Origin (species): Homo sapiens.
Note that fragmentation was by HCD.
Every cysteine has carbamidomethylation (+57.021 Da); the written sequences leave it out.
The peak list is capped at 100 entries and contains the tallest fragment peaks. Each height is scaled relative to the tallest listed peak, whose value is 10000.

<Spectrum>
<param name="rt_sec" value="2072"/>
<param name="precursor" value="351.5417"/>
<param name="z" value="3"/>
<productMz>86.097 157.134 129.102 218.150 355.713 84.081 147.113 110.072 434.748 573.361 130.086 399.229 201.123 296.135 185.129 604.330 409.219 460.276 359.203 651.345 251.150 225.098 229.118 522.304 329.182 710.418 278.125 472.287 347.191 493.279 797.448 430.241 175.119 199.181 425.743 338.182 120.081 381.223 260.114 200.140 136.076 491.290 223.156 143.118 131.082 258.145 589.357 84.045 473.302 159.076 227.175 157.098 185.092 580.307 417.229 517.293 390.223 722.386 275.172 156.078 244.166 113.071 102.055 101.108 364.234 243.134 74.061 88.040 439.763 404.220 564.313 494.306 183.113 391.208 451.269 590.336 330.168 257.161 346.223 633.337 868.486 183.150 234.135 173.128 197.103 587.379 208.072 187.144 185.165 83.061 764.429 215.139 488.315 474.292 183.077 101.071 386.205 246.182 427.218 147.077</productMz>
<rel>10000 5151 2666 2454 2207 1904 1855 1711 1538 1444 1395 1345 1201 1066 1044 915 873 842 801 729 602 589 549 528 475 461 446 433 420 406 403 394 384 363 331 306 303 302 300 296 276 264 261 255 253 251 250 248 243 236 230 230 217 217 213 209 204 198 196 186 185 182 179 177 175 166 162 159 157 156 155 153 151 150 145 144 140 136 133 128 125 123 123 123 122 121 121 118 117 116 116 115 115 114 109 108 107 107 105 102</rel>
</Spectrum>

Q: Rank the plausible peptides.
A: ALASHLIEAK, confident

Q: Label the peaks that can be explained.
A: 86.097 is immonium L/I | 157.134 is a(2) | 129.102 is y(1)-H2O | 218.150 is y(2) | 355.713 is y(6)++ | 84.081 is immonium K-NH3 | 147.113 is y(1) | 110.072 is immonium H | 434.748 is y(8)++ | 573.361 is y(5) | 130.086 is y(1)-NH3 | 399.229 is y(7)++ | 201.123 is y(2)-NH3 | 296.135 is internal ASH | 185.129 is b(2) | 409.219 is internal LASH | 460.276 is y(4) | 251.150 is internal HL | 225.098 is internal SH | 329.182 is y(3)-H2O | 710.418 is y(6) | 278.125 is internal ASH-H2O | 347.191 is y(3) | 493.279 is internal HLIE | 797.448 is y(7) | 199.181 is internal LI-CO | 425.743 is y(8)-H2O++ | 338.182 is internal SHL | 200.140 is y(2)-H2O | 491.290 is y(9)++ | 223.156 is internal HL-CO | 131.082 is internal AS-CO | 84.045 is immonium E-H2O | 159.076 is internal AS | 227.175 is internal LI | 390.223 is y(7)-H2O++ | 102.055 is immonium E | 101.108 is immonium K | 364.234 is internal HLI | 243.134 is internal IE | 74.061 is y(1)++ | 451.269 is internal SHLI | 330.168 is y(3)-NH3 | 868.486 is y(8) | 197.103 is internal SH-CO | 215.139 is internal IE-CO

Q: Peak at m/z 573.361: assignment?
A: m/z 573.361 corresponds to y(5), i.e. the last 5 residues (LIEAK), charge 1+.

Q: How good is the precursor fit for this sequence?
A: A theoretical m/z of 351.5415 puts the error at +0.6 ppm.